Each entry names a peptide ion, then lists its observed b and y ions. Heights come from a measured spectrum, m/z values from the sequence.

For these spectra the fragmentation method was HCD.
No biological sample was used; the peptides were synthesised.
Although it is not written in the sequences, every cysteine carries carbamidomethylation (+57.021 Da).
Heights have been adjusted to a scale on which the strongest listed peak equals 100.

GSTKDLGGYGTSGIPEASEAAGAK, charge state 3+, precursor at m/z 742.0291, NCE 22
[145.061:1] <b2>
[147.113:1] <y1>
[218.150:1] <y2>
[246.108:1] <b3>
[275.171:1] <y3>
[346.208:1] <y4>
[374.203:1] <b4>
[417.246:1] <y5>
[440.214:1] <b9++>
[465.730:100] <y10++>
[468.725:1] <b10++>
[489.230:1] <b5>
[519.249:4] <b11++>
[522.272:2] <y11++>
[546.288:1] <y6>
[562.765:1] <b12++>
[591.275:10] <b13++>
[594.299:1] <y13++>
[602.314:3] <b6>
[633.320:3] <y7>
[644.823:1] <y14++>
[647.817:18] <b14++>
[659.336:2] <b7>
[673.333:1] <y15++>
[696.344:1] <b15++>
[704.357:4] <y8>
[716.357:1] <b8>
[754.865:1] <y16++>
[760.865:1] <b16++>
[796.384:1] <b17++>
[833.400:2] <y9>
[879.421:3] <b9>
[904.421:1] <b19++>
[930.453:90] <y10>
[936.442:2] <b10>
[975.458:1] <b21++>
[1037.490:2] <b11>
[1039.487:1] <b23++>
[1043.537:1] <y11>
[1100.558:3] <y12>
[1124.522:1] <b12>
[1181.543:14] <b13>
[1187.590:2] <y13>
[1294.627:15] <b14>

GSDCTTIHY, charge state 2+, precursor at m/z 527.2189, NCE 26
[145.061:28] <b2>
[182.081:13] <y1>
[260.088:14] <b3>
[319.140:51] <y2>
[397.679:24] <y6++>
[420.118:11] <b4>
[432.224:16] <y3>
[436.682:5] <b8++>
[455.192:48] <y7++>
[498.708:18] <y8++>
[521.166:6] <b5>
[533.272:54] <y4>
[622.214:2] <b6>
[634.320:100] <y5>
[735.298:2] <b7>
[794.350:68] <y6>
[872.357:5] <b8>
[909.377:72] <y7>

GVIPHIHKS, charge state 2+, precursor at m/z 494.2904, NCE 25
[106.050:1] <y1>
[157.097:10] <b2>
[234.145:10] <y2>
[270.181:18] <b3>
[311.177:4] <y5++>
[359.703:64] <y6++>
[367.234:1] <b4>
[371.204:8] <y3>
[416.245:28] <y7++>
[441.769:17] <b8++>
[484.288:5] <y4>
[504.293:2] <b5>
[617.377:4] <b6>
[621.347:5] <y5>
[718.399:100] <y6>
[754.436:8] <b7>
[831.484:8] <y7>

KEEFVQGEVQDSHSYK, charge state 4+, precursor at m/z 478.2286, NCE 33
[147.113:28] <y1>
[199.108:3] <y3++>
[258.145:28] <b2>
[267.637:2] <y4++>
[310.176:11] <y2>
[311.153:4] <y5++>
[317.166:2] <b5++>
[368.667:7] <y6++>
[387.187:16] <b3>
[397.208:24] <y3>
[432.696:16] <y7++>
[482.230:31] <y8++>
[534.246:100] <b14+++>
[534.256:100] <b4>
[546.751:2] <y9++>
[575.262:31] <y10++>
[587.791:2] <b10++>
[621.299:25] <y5>
[633.324:47] <b5>
[639.291:5] <y11++>
[736.326:47] <y6>
[864.385:39] <y7>
[963.453:16] <y8>